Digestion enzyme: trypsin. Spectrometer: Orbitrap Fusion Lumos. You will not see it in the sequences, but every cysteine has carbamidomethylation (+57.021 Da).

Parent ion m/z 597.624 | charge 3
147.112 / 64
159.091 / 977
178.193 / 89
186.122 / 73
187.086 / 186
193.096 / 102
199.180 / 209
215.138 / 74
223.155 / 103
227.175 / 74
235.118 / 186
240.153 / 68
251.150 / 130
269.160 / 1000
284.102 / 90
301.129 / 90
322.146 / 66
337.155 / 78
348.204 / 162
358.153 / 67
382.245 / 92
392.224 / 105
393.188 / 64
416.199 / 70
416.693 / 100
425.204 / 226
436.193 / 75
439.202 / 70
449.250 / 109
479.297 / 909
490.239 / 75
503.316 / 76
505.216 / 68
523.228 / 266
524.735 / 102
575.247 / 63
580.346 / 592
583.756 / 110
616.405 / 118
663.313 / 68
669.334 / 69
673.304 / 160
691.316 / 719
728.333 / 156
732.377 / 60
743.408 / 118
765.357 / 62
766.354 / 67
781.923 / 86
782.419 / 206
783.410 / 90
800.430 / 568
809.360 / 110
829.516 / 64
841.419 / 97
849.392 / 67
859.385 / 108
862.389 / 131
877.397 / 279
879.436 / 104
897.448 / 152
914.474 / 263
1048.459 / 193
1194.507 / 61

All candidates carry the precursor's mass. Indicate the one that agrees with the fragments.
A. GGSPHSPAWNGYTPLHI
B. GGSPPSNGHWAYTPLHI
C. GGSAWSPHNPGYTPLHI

A, which is GGSPHSPAWNGYTPLHI. Matched b and y ions per candidate: 15 for A, 8 for B and 10 for C.

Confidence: 0.99
Annotated peaks:
immonium W 159.091
int(PH) 235.118
y4++ 240.153
y2-H2O+ 251.150
y2+ 269.160
int(WN) 301.129
b8-H2O++ 337.155
int(PLH) 348.204
int(WNG) 358.153
y3+ 382.245
int(HSPA) 393.188
b5+ 436.193
b9++ 439.202
int(TPLH) 449.250
y4+ 479.297
int(PHSPA) 490.239
b6-H2O+ 505.216
b6+ 523.228
b11++ 524.735
y5+ 580.346
y12-H2O++ 669.334
b8-H2O+ 673.304
b8+ 691.316
y6+ 743.408
y7-H2O+ 782.419
y7+ 800.430
b9-H2O+ 859.385
b9+ 877.397
y8-NH3+ 897.448
y8+ 914.474
b11+ 1048.459
b12-NH3+ 1194.507